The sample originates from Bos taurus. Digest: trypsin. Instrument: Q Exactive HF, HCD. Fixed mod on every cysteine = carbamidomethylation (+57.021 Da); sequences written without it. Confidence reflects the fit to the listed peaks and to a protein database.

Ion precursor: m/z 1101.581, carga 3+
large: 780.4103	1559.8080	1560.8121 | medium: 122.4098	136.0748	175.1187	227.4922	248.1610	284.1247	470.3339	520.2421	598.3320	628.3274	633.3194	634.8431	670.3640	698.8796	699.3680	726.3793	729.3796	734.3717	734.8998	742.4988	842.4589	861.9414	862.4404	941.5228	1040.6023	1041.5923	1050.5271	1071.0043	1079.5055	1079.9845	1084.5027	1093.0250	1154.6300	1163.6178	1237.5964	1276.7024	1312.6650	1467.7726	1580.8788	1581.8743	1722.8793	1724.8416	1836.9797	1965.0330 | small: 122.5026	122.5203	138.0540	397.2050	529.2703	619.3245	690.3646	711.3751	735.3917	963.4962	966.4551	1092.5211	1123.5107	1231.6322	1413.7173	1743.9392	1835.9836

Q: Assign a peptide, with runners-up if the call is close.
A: KEVGDVTIVVNNAGAIYPADLLSTKDEEITK (confidence 99%)

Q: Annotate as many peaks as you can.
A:
136.07	immonium Y
248.16	y2+
284.12	PAD internal
397.21	b4-NH3+
529.27	b5+
619.32	y5+
628.33	b6+
634.84	b12++
670.36	b13++
690.36	b14-NH3++
698.88	b14++
711.38	b7-H2O+
729.38	b7+
780.41	y14++
842.46	b8+
861.94	y15++
862.44	y7+
941.52	b9+
963.50	y8+
1040.60	b10+
1050.53	y9+
1154.63	b11+
1163.62	y10+
1276.70	y11+
1467.77	b15+
1559.81	y14+
1560.81	y14+ iso1
1580.88	b16+
1581.87	b16+ iso1
1722.88	y15+
1743.94	b17+
1835.98	y16+
1836.98	y16+ iso1

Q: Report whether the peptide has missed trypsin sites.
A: The chain stayed uncut after K1 and K25, which makes 2.

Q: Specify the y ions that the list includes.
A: y2, y5, y7, y8, y9, y10, y11, y14, y15 and y16.